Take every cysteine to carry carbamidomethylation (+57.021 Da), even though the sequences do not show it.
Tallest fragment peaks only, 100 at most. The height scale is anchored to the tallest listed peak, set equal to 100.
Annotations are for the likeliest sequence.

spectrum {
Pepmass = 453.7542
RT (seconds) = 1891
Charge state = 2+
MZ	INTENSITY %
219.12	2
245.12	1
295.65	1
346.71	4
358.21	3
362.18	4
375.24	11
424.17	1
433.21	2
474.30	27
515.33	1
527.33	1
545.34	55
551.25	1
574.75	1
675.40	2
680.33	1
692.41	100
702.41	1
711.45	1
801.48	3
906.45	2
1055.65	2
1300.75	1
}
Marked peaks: {"692.41": "y6", "545.34": "y5", "474.30": "y4", "375.24": "y3", "362.18": "b3", "346.71": "y6^2", "358.21": "y3-NH3", "675.40": "y6-NH3", "219.12": "internal-FA", "433.21": "b4", "527.33": "y5-H2O", "245.12": "y2-NH3"}
Rank 1: DVFAVLSR
Confidence: 99%
Calculated mass: 905.4971 Da | Matched intensity: 92% | Bond coverage: 4 of 7 | Measured neutral mass: 905.494 Da

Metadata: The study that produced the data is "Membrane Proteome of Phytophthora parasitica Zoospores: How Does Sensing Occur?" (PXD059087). The sample derives from Phytophthora nicotianae. Sample conditions: material: zoospore flagella membrane fraction; time: zoospore stage; medium: V8 liquid medium, then 2% water agar for 7 days, zoospores released in water; extract: membrane-enriched (Mem-PER), SDS-PAGE gel band in-gel tryptic digest. Enzyme: trypsin. MS used: timsTOF Pro.